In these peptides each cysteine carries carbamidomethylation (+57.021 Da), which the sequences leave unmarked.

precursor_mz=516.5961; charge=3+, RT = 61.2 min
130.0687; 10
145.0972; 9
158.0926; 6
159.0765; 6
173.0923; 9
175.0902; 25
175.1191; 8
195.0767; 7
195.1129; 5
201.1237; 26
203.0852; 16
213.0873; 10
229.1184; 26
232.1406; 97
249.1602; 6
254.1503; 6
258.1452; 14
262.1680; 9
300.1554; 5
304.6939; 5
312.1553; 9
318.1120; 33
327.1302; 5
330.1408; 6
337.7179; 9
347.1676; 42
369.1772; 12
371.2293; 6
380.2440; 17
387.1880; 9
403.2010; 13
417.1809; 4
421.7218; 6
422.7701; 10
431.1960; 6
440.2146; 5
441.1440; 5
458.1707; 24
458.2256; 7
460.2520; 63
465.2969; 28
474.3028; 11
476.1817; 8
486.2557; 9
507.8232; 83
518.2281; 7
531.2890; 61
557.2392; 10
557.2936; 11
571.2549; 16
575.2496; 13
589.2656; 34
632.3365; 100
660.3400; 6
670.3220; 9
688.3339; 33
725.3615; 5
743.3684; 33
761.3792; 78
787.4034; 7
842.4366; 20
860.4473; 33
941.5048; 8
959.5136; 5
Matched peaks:
175.1191 → y1 +R
232.1406 → y2 +G
347.1676 → y3 +N(+0.98)
460.2520 → y4 +L
531.2890 → y5 +A
632.3365 → y6 +T
761.3792 → y7 +E
860.4473 → y8 +V
959.5136 → y9 +V
203.0852 → b2 +MA
318.1120 → b3 +D
431.1960 → b4 +I
518.2281 → b5 +S
589.2656 → b6 +A
688.3339 → b7 +V
787.4034 → b8 +V
158.0926 → y1-NH3
330.1408 → y3-NH3
743.3684 → y7-H2O
842.4366 → y8-H2O
421.7218 → y8-H2O++
941.5048 → y9-H2O
571.2549 → b6-H2O
670.3220 → b7-H2O
175.0902 → a2
403.2010 → a4
660.3400 → a7
145.0972 → int(TA-CO)
159.0765 → int(SA)
173.0923 → int(TA)
201.1237 → int(IS)
229.1184 → int(DI)
258.1452 → int(SAV)
300.1554 → int(ADI)
371.2293 → int(ISAV)
387.1880 → int(ADIS)
Top candidate: MADISAVVETALN(+0.98)GR (confidence 0.99)
Molecular formula: C64H110N18O24S | Precursor mass error: +0.2 ppm | Protein: Cation or drug efflux system protein (slr0794, Q55935) | Position in protein: 736-750 | Organism: Synechocystis sp. | Neutral mass: 1546.766 Da

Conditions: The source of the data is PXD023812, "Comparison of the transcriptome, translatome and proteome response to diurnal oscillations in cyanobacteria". The analysed material came from Synechocystis sp. PCC 6803 substr. GT-I. Sample details: strain: PCC 6803 substrain GT-I; material: cells; medium: BG-11; setting: turbidostat photobioreactor, artificial day-night light regime, 7% CO2. Proteins were subjected to digestion with trypsin. Setup: Q Exactive HF, HCD.